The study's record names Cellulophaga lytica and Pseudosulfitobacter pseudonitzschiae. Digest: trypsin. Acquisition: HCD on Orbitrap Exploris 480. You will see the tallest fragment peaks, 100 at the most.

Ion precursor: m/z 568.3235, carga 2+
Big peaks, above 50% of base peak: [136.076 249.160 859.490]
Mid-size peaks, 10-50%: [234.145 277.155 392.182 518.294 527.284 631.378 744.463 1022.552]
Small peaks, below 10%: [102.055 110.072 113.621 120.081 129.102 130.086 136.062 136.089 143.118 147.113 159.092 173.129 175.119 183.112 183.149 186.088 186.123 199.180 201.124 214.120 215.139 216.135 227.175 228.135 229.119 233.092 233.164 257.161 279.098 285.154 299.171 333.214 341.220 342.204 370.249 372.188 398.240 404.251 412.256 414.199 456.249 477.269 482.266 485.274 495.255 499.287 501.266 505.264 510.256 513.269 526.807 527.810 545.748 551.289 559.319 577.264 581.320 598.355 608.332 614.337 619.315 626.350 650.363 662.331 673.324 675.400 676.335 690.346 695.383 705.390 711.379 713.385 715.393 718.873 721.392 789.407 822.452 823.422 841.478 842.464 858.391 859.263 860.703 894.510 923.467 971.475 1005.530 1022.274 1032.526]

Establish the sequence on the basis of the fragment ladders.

The precursor at m/z 568.3235 with charge 2+ has a neutral mass of 1134.632 Da.

The y series goes from the C-terminus, and its starting value is water plus a proton (19.018):
y1 147.113: +128.095 = K
y2 234.145: +87.032 = S
y3 333.214: +99.069 = V
y4 404.251: +71.037 = A
y5 518.294: +114.043 = N
y6 631.378: +113.084 = L/I
y7 744.463: +113.085 = L/I
y8 859.490: +115.027 = D
y9 1022.552: +163.062 = Y
Taking the last y ion from MH+ leaves 113.09 = L/I

b series, reading in from the N-terminus, initial value a proton (1.007):
b2 277.155: +276.148 = possibly L/I + Y (order not shown)
b3 392.182: +115.027 = D
b4 505.264: +113.082 = L/I

Answer: the peptide is IYDIINAVSK, with calculated mass 1134.628 Da. These steps cannot tell L from I.

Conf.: very strong
Matched peaks: y8 at 859.49; a2 at 249.16; imm(Y) at 136.08; y9 at 1022.55; y6 at 631.38; b3 at 392.18; y5 at 518.29; y7 at 744.46; b2 at 277.16; y2 at 234.15; y3 at 333.21; y4 at 404.25; y1-18 at 129.10; internal INA at 299.17; internal YD at 279.10; internal II-28 at 199.18; internal DI-28 at 201.12; internal NAV at 285.15; y1 at 147.11; internal INAV at 398.24; y8-17 at 842.46; internal DII at 342.20; internal IINA at 412.26; internal DI at 229.12; y8-18 at 841.48; b4 at 505.26; a4 at 477.27; internal IN at 228.14; y9-17 at 1005.53; internal II at 227.18; internal NA at 186.09; y2-18 at 216.14; y5-17 at 501.27; internal NAVS at 372.19; y1-17 at 130.09; internal IIN at 341.22; p-18^2+ at 559.32